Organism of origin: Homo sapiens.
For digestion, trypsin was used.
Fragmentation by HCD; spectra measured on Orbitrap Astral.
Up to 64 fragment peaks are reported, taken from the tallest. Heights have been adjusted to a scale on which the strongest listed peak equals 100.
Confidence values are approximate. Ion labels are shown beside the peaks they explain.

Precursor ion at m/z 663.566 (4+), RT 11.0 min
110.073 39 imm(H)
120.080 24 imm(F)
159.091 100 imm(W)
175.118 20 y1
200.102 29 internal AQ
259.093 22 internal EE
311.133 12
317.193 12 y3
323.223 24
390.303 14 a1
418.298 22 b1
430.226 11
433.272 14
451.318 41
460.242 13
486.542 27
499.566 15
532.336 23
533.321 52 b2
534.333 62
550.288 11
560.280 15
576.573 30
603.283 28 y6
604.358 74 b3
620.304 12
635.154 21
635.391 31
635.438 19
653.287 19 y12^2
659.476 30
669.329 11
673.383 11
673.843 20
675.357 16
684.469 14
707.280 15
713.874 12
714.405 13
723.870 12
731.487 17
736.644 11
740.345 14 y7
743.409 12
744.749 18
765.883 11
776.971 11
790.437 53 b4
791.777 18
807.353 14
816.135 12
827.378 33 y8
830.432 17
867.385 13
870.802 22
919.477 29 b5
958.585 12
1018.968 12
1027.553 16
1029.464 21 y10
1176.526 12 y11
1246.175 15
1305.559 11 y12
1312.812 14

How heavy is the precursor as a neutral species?
Applying (m/z − 1.00728) × 4 yields 2650.235 Da.

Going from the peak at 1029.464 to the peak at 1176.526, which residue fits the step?
A gap of 147.062 fits phenylalanine (F), residue mass 147.068.

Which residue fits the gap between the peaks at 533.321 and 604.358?
gap=71.037; residue=alanine (A); residue mass=71.037

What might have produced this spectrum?
[+304.2071]-LDAWEEAQVEFMASHGNDAAR 99%

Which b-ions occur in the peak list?
b1, b2, b3, b4 and b5.